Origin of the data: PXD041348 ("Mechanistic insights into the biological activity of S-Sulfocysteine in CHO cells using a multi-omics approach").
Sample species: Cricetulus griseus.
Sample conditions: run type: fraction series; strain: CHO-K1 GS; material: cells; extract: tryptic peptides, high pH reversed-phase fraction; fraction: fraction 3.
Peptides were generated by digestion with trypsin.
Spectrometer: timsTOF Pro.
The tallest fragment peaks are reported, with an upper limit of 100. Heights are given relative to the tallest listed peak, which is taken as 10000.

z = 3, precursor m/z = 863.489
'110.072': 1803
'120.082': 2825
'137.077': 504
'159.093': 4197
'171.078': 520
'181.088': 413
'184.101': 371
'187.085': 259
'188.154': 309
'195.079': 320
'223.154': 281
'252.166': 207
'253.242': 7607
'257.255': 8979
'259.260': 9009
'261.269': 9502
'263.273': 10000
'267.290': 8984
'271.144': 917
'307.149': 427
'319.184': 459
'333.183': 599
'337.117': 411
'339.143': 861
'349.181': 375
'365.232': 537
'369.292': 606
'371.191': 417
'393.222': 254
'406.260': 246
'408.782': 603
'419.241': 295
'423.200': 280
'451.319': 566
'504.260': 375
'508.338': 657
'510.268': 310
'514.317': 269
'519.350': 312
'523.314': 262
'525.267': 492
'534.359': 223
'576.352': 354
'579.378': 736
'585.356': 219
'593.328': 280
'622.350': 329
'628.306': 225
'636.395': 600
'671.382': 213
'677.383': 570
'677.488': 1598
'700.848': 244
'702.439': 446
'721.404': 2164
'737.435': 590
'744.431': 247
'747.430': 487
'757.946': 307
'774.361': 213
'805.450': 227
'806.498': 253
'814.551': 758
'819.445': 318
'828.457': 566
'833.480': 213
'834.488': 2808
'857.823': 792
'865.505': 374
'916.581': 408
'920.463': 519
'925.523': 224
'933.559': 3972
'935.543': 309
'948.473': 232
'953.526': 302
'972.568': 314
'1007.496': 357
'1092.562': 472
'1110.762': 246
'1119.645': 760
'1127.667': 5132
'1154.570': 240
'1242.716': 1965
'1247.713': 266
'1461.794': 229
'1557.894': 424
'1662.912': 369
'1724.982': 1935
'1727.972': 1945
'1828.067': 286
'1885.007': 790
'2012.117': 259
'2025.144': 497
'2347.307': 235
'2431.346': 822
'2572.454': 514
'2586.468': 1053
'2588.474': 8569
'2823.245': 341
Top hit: [TMTpro]-DTTVIVWQVDPDTHLLK[TMTpro] (98%)
Modifications: a TMTpro tag on the N-terminus and a TMTpro tag on K17
Elemental formula: C106[13C]14H192N24[15N]4O34
Calculated mass: 2587.4507 Da
Share of listed intensity explained: 23%
Cleavages seen: 10 of 16
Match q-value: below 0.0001
Measured neutral mass: 2587.445 Da
Order taken from the database: D1-V4, P11-T13
Peak identities:
110.072	immonium H
159.093	immonium W
451.319	y(1)
671.382	y(9)++
677.488	y(3)
721.404	b(4)
806.498	a(5)
814.551	y(4)
819.445	y(11)-H2O++
828.457	y(11)++
834.488	b(5)
857.823	prec-NH3+++
925.523	y(13)-H2O++
933.559	b(6)
1119.645	b(7)
1127.667	y(7)
1242.716	y(8)
1247.713	b(8)
1461.794	b(10)